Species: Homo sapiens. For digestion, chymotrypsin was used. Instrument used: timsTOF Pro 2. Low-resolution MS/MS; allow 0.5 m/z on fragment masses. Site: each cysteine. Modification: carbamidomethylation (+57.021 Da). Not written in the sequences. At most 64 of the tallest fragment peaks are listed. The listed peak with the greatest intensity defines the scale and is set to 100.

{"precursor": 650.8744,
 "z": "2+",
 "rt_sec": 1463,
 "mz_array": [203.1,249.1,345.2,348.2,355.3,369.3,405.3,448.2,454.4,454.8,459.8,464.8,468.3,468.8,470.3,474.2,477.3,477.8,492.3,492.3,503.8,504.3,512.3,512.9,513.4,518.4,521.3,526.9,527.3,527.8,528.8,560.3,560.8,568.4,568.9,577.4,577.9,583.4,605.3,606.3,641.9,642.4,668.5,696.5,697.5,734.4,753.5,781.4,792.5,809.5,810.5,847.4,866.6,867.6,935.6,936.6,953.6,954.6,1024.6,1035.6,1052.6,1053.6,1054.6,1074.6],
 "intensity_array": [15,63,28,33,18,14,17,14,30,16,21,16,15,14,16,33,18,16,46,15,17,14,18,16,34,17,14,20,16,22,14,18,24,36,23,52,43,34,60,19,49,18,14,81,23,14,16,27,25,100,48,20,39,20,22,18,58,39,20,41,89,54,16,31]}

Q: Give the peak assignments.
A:
mz,ion
249.1,y2
348.2,y3
492.3,y5
605.3,y6
847.4,y8
1074.6,y10
355.3,b3
454.4,b4
568.4,b5
696.5,b6
809.5,b7
866.6,b8
953.6,b9
1052.6,b10
577.4,b11++
792.5,b7-NH3
935.6,b9-H2O
1035.6,b10-NH3
668.5,a6
1024.6,a10
641.9,precursor-H2O++
606.3,y6 isotope
697.5,b6 isotope
810.5,b7 isotope
867.6,b8 isotope
954.6,b9 isotope
1053.6,b10 isotope

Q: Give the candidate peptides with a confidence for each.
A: LLKVNQIGSVTE [0.99]

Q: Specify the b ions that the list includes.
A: b3, b4, b5, b6, b7, b8, b9, b10 and b11.